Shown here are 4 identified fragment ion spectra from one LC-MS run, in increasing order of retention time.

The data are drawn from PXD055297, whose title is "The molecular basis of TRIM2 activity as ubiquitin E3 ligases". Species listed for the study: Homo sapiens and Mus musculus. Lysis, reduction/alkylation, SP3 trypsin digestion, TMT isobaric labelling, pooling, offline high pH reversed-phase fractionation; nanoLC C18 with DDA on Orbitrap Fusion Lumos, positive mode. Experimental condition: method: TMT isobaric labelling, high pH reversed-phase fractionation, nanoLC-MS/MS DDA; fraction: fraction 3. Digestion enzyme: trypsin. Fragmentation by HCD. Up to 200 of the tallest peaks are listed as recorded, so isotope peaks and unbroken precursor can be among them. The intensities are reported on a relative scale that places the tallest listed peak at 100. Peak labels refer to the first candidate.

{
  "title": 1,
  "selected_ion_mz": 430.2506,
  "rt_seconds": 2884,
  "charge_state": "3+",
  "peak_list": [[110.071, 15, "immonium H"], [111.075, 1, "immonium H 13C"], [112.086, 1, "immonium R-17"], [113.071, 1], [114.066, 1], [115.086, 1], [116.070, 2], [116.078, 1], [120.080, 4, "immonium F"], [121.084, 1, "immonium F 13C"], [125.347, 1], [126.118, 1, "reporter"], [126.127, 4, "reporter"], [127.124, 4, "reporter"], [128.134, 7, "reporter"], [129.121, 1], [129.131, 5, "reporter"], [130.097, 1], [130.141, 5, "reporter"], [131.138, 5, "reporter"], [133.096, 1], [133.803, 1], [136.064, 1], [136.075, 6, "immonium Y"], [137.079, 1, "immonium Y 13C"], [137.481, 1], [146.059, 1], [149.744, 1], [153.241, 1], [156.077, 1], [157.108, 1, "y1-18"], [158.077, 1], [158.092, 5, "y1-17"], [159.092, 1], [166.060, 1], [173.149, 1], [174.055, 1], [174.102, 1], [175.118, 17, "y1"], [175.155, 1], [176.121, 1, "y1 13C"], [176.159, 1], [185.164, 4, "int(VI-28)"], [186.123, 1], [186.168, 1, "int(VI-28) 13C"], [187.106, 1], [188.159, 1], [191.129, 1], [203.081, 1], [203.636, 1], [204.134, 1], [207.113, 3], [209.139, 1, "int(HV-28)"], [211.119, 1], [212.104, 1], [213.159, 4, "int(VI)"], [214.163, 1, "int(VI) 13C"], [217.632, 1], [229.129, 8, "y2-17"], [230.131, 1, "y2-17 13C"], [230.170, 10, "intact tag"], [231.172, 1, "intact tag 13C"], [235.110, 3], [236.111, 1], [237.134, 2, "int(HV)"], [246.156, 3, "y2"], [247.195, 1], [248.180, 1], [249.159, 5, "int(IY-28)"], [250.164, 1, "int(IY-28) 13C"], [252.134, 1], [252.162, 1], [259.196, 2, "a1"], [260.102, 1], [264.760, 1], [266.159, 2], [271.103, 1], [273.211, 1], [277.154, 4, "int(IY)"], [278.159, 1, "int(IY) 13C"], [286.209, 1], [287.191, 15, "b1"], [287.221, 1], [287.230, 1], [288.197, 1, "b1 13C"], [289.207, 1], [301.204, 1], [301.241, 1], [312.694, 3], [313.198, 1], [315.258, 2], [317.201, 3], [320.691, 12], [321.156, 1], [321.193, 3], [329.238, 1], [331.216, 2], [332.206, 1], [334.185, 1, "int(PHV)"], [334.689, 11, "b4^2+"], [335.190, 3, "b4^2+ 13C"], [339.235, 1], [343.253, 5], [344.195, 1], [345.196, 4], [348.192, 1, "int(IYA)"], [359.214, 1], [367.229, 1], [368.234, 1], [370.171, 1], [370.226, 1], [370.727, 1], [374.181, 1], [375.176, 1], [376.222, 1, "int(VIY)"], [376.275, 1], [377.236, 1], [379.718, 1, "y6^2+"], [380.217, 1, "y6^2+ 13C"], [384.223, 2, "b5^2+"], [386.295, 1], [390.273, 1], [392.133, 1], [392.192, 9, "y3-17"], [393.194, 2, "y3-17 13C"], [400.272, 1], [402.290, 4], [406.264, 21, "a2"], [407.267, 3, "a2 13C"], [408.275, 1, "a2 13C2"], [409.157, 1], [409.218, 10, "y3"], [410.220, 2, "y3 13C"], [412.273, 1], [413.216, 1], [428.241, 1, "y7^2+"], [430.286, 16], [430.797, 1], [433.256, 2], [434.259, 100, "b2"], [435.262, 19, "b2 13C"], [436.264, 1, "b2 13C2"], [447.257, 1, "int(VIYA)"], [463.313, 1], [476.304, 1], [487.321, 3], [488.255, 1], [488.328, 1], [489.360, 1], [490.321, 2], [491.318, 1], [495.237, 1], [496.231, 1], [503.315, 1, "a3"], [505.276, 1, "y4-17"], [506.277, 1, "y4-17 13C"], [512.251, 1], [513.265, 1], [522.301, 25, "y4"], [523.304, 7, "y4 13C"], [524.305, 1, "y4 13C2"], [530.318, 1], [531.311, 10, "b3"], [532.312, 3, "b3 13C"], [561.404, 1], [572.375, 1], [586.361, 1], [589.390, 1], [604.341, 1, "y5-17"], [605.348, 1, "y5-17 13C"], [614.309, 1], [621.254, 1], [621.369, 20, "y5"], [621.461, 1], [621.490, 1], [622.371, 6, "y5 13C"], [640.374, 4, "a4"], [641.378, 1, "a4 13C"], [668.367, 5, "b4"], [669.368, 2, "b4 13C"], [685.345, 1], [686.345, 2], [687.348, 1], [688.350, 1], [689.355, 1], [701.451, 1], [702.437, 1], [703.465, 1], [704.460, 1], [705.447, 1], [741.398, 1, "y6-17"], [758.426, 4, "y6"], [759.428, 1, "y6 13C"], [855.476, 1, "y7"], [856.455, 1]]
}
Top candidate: (+229.16)-GFPHVIYAR
ID confidence: near certain, 99%
Intensity explained: 77% | Order taken from the database: none

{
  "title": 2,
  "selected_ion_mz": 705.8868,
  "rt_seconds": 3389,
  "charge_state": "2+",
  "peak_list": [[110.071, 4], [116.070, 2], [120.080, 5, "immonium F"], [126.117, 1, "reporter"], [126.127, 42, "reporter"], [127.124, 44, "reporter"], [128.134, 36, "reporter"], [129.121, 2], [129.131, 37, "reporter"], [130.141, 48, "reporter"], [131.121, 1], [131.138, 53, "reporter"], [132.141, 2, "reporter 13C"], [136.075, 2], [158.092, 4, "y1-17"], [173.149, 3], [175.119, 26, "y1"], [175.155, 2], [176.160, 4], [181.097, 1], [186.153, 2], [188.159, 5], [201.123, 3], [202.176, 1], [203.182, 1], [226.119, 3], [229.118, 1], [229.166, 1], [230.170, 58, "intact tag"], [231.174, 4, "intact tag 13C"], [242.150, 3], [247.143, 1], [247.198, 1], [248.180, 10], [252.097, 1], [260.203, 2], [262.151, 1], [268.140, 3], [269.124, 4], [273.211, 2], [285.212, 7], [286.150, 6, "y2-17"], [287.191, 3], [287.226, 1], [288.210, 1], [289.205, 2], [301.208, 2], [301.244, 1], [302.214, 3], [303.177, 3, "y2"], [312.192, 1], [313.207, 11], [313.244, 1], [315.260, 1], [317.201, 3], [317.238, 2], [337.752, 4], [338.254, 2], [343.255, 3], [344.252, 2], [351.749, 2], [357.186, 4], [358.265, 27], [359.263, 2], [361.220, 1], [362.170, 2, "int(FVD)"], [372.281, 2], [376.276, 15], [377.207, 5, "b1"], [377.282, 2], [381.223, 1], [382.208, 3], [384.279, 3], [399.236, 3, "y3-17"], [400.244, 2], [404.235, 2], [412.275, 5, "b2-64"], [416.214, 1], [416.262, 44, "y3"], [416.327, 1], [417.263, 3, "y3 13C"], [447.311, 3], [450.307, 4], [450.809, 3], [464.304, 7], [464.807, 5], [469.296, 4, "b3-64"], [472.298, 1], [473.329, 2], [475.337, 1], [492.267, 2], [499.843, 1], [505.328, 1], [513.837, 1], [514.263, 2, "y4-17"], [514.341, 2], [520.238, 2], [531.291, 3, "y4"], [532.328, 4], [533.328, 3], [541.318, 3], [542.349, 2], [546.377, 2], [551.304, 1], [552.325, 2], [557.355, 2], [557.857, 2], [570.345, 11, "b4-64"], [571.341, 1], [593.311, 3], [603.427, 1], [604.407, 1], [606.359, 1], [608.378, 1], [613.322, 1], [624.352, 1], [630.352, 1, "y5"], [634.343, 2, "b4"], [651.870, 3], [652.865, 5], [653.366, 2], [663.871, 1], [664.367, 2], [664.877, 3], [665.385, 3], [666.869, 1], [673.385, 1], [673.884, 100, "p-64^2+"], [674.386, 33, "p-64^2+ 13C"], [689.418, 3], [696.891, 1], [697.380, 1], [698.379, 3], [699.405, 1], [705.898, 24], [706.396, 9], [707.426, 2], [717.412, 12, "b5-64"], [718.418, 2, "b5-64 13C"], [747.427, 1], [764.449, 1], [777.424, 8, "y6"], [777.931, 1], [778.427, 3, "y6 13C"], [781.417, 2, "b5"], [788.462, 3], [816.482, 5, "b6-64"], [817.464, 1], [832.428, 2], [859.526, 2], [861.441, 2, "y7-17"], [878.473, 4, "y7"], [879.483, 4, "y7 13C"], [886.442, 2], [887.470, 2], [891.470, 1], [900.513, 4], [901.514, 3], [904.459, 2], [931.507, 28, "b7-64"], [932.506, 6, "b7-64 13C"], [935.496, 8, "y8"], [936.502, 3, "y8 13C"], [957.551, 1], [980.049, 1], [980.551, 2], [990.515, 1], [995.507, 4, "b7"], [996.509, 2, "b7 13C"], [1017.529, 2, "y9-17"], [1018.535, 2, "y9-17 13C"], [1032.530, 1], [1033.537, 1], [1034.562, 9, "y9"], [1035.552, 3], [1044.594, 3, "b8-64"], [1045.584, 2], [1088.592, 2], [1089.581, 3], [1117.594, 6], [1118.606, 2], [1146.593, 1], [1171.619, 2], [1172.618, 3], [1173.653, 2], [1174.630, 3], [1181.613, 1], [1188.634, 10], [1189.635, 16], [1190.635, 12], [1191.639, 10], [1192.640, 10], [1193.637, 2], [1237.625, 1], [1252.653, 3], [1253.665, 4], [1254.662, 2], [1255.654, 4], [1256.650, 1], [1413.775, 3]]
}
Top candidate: (+229.16)-M(+15.99)VGTFVDLQR
ID confidence: near certain, 99%
Intensity explained: 60% | Order taken from the database: none

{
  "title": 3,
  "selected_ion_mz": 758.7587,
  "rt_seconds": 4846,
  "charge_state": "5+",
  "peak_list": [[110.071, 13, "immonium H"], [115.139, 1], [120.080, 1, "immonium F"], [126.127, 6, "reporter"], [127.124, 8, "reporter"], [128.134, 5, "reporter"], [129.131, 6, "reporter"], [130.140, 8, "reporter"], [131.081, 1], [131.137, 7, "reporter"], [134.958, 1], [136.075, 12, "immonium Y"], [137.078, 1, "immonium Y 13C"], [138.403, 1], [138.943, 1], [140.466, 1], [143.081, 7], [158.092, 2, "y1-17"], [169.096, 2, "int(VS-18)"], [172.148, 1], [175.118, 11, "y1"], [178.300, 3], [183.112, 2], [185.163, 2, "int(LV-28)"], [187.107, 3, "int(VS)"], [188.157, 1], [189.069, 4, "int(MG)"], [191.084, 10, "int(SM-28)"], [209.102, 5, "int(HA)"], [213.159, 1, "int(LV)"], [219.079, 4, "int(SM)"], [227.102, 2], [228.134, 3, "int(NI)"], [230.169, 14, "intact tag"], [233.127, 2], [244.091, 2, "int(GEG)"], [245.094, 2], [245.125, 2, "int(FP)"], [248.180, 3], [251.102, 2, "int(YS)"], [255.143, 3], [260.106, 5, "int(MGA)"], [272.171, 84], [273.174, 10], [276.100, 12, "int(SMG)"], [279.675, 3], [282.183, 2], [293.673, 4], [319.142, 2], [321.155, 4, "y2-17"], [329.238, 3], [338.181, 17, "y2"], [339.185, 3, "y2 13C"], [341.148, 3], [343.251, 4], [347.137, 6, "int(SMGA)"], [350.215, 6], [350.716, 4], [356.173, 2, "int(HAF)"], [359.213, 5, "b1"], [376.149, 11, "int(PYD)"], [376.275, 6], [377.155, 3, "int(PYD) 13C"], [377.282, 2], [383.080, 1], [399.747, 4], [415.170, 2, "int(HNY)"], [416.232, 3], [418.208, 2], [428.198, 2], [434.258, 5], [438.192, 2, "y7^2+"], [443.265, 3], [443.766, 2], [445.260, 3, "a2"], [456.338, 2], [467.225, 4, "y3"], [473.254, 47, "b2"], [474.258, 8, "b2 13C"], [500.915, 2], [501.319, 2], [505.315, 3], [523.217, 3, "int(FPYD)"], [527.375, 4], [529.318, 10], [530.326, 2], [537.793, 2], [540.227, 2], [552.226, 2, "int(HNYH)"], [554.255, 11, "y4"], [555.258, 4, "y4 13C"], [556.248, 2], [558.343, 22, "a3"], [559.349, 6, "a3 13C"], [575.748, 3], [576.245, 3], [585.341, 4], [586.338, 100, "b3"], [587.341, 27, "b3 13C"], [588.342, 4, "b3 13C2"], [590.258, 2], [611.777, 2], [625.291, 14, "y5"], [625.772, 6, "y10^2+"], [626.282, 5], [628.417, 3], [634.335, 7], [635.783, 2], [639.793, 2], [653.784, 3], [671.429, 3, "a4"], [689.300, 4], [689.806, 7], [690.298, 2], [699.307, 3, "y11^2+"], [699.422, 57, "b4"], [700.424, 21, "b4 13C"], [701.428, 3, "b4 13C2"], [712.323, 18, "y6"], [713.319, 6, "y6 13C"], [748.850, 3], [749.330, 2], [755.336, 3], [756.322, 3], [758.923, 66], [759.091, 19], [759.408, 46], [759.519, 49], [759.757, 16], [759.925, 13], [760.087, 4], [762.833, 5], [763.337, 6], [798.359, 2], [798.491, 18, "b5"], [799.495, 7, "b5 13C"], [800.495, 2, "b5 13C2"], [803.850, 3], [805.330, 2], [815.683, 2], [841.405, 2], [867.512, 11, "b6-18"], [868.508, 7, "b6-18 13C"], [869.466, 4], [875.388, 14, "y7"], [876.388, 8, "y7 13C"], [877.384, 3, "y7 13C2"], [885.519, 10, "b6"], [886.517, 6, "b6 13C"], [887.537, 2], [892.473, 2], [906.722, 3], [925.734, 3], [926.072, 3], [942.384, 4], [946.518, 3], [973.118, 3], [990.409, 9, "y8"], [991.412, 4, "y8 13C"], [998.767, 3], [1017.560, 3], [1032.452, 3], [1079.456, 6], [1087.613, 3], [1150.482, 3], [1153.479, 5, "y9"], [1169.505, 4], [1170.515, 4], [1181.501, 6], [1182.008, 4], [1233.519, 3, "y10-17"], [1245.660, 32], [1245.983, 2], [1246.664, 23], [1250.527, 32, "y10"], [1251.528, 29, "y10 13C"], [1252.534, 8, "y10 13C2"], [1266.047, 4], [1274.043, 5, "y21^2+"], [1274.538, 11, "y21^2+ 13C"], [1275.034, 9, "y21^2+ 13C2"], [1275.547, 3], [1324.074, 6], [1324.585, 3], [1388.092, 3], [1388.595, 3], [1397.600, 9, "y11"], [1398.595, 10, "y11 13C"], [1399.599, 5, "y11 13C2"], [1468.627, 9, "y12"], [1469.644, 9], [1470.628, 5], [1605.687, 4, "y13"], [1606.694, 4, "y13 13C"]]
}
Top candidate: (+229.16)-ENILVSMGAVGEGFHNYHHAFPYDYSASEYR
ID confidence: near certain, 99%
Intensity explained: 55% | Order taken from the database: M7-V10, G11-H18

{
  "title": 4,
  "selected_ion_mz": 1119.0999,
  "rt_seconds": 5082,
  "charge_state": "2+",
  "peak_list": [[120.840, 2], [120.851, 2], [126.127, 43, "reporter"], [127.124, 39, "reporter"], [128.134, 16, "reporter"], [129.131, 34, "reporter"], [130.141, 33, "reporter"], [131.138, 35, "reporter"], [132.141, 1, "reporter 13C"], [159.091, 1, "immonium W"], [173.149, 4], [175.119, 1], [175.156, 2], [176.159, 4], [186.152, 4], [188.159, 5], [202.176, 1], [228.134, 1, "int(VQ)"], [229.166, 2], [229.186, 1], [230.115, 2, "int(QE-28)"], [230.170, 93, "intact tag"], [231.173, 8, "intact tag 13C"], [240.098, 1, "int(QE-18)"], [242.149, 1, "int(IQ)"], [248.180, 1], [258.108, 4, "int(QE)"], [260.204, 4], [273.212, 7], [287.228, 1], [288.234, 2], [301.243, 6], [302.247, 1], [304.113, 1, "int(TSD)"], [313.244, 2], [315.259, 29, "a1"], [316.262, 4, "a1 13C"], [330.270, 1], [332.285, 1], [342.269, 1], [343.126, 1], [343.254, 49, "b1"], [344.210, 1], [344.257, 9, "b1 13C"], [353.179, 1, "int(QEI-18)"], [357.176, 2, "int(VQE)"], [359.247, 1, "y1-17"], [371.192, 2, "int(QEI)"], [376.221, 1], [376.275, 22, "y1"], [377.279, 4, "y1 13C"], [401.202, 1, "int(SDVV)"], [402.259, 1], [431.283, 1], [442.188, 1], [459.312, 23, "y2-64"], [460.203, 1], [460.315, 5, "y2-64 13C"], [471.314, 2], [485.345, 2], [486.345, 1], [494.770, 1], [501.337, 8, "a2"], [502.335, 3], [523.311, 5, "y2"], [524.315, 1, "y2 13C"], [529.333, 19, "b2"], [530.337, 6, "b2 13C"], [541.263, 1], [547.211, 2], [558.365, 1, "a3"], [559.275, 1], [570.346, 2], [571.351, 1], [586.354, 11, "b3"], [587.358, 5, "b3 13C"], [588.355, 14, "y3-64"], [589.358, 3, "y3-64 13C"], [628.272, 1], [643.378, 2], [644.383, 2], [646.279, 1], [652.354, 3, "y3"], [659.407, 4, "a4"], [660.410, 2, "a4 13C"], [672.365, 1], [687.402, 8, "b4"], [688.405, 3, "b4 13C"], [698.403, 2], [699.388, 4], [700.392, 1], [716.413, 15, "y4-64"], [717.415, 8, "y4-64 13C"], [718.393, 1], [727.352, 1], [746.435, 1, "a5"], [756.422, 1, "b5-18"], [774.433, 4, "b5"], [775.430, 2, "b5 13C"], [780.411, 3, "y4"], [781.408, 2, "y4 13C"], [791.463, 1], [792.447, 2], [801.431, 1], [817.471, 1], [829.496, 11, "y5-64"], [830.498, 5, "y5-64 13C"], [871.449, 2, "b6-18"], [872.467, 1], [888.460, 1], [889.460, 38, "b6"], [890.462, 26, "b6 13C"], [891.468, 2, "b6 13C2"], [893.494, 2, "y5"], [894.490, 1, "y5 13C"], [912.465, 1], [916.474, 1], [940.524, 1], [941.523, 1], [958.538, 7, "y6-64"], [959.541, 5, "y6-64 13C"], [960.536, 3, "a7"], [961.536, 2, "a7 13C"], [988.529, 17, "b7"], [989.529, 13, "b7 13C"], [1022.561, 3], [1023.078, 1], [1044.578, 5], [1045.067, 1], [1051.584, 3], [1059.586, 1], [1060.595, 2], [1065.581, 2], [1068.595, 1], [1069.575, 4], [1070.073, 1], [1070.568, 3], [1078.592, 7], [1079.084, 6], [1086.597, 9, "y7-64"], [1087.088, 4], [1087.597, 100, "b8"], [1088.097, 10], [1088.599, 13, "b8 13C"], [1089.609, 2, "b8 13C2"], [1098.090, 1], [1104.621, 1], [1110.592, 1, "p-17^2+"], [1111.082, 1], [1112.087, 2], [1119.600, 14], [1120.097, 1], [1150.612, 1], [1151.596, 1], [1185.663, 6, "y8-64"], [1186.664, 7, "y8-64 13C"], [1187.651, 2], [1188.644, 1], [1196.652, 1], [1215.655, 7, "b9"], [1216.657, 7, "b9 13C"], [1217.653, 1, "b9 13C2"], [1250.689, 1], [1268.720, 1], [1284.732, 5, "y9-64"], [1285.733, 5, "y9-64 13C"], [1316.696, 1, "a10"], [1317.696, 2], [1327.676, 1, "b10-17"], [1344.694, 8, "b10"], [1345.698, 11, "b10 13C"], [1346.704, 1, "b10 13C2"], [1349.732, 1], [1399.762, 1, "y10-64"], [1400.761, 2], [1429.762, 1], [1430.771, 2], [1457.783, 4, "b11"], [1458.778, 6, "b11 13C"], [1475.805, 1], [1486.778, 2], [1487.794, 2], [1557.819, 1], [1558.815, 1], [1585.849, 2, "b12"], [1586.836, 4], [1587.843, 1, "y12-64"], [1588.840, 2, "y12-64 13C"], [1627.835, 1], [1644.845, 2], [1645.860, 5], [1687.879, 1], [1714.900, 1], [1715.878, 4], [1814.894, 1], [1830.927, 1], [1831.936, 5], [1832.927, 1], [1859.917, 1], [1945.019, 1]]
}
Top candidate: (+229.16)-LWGTSDVVQEIQEM(+15.99)K(+229.16)
ID confidence: near certain, 99%
Intensity explained: 80% | Order taken from the database: none